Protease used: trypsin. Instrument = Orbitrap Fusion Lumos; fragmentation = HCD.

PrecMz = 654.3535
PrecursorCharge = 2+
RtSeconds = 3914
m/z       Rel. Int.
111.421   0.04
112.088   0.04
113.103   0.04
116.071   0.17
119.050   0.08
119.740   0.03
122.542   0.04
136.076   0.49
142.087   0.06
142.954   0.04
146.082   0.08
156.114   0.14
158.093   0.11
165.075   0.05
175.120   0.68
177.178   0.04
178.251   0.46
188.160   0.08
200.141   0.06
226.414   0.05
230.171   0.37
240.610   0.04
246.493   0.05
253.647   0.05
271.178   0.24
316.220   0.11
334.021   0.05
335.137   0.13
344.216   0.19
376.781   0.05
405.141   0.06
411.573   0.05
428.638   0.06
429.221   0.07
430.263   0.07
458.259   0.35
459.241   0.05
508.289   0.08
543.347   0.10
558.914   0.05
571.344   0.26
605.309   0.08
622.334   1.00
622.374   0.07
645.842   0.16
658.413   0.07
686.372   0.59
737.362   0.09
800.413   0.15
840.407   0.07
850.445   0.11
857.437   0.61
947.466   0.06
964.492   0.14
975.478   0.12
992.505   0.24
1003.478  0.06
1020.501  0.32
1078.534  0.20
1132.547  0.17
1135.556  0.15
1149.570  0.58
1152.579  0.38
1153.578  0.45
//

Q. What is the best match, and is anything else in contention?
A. [TMT6plex]-NNLDNGYIR
Assignment confidence: 99%

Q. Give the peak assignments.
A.
ion	m/z
immonium R-NH3	112.088
immonium Y	136.076
y1-NH3	158.093
y1	175.120
intact tag	230.171
y2-NH3	271.178
a1	316.220
int. NGY	335.137
b1	344.216
a2	430.263
b2	458.259
y4	508.289
a3	543.347
b3	571.344
y5-NH3	605.309
y5	622.334
p-NH3²⁺	645.842
b4	686.372
y6	737.362
b5	800.413
b6-NH3	840.407
y7	850.445
b6	857.437
y8-NH3	947.466
y8	964.492
a7	992.505
b7-NH3	1003.478
b7	1020.501